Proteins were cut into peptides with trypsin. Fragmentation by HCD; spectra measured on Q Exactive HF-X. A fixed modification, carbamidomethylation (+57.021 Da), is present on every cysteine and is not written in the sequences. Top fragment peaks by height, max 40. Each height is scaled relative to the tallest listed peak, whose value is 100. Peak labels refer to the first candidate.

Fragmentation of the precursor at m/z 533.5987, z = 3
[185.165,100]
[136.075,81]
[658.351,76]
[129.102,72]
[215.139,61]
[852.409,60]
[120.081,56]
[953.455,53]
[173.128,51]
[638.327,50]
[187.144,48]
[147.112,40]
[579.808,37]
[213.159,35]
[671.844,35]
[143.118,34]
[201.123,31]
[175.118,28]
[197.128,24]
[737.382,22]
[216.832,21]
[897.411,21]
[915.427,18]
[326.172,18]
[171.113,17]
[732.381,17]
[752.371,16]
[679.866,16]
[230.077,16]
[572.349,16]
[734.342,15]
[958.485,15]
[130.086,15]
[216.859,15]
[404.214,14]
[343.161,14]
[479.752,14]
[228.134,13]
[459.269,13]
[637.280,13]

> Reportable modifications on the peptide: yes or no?
None to report.

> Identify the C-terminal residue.
It is lysine (K).

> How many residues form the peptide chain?
14 amino acid residues.

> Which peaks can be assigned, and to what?
147.112 y1 +K
404.214 y4 +EGA
638.327 y6 +PH
752.371 y7 +N
915.427 y8 +Y
637.280 y11 2+ +NDE
213.159 b2 +LV
129.102 y1-H2O
130.086 y1-NH3
201.123 y2-NH3
897.411 y8-H2O
734.342 y13-H2O 2+
185.165 a2
343.161 IND internal
136.075 immonium Y

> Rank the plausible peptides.
LVINDEYNPHEGAK
Probability: 99%

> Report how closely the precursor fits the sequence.
+0.4 ppm, based on a calculated m/z of 533.5985.

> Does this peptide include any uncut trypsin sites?
There are none.

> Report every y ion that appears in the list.
y1, y4, y6, y7, y8 and y11.